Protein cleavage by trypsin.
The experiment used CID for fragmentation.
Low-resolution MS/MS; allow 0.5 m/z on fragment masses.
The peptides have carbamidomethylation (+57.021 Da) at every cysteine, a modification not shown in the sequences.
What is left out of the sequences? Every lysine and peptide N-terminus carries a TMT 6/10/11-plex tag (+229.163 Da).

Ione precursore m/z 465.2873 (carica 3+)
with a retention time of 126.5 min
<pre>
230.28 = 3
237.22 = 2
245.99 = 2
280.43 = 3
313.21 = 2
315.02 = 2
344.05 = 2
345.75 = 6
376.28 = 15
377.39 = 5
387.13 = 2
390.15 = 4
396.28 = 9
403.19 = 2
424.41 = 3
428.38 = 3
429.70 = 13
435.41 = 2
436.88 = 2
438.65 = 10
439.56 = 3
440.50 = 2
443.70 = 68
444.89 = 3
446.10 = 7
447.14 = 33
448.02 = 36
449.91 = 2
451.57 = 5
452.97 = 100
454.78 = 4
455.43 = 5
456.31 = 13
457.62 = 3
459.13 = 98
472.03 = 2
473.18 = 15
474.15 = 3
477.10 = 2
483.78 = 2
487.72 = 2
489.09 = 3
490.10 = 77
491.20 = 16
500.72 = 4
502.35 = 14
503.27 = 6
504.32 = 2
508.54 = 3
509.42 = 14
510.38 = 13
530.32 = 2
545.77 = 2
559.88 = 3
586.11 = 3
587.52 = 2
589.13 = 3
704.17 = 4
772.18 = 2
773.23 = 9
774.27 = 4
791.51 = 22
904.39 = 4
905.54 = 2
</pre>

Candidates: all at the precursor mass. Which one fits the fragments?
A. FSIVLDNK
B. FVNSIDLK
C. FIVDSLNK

C; FIVDSLNK. Matching b and y ions: 6 for A, 6 for B and 12 for C.

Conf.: good
Other candidates: FLVDSINK (speculative)
Fragment assignments for the first candidate:
* 345.75 = y4^2
* 376.28 = y1
* 396.28 = b5^2
* 443.70 = b6-H2O^2 or y6-H2O^2
* 452.97 = y6^2 or b6^2
* 490.10 = y2 or b2
* 509.42 = y7^2
* 791.51 = b5